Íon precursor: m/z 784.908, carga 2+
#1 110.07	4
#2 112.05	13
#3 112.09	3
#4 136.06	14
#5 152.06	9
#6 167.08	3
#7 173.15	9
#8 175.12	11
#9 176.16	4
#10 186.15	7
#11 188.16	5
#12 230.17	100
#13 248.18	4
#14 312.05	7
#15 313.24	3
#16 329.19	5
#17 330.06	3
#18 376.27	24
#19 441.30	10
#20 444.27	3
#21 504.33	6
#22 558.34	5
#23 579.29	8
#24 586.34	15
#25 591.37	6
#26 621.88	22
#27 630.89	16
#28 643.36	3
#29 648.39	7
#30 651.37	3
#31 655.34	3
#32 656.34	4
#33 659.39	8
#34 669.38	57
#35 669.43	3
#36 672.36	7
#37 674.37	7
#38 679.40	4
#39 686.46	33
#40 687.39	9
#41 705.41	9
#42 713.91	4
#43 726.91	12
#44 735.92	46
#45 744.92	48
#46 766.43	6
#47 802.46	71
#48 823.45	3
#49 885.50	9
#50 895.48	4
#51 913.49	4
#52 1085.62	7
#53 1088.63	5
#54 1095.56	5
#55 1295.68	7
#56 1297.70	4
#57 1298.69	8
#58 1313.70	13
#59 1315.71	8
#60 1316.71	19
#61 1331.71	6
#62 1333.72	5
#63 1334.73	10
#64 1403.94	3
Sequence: [+42.0106]-ADK[+229.1629]T[+79.9663]PGGSQK[+229.1629] (confidence 0.99)
Modified residues: acetylation on the N-terminus, a TMT 6/10/11-plex tag on K3, phosphorylation on T4 and a TMT 6/10/11-plex tag on K10 | Elemental formula: C58[13C]8H112N15[15N]2O24P | Explained intensity: 50% | Taxon: Homo sapiens | Precursor neutral mass: 1567.801 Da | Order not shown by the fragments: A1-K3
Interpreted peaks:
y(1) +K[+229.1629]: 376.27
y(2) +Q: 504.33
y(3) +S: 591.37
y(4) +G: 648.39
y(5) +G: 705.41
y(6) +P: 802.46
b(3) +[+42.0106]-ADK[+229.1629]: 586.34
y(7)-H3PO4: 885.50
y(8)-H3PO4^2: 621.88
y(9)-H3PO4^2: 679.40
b(4)-H3PO4: 669.38
b(5)-H3PO4: 766.43
b(6)-H3PO4: 823.45
b(9)-H3PO4: 1095.56
a(3): 558.34
p-H3PO4^2: 735.92
cleaved tag: 230.17

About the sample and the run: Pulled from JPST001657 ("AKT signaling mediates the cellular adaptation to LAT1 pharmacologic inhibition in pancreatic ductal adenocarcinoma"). The material is from Homo sapiens. Protease: trypsin. Spectra were acquired on Q Exactive.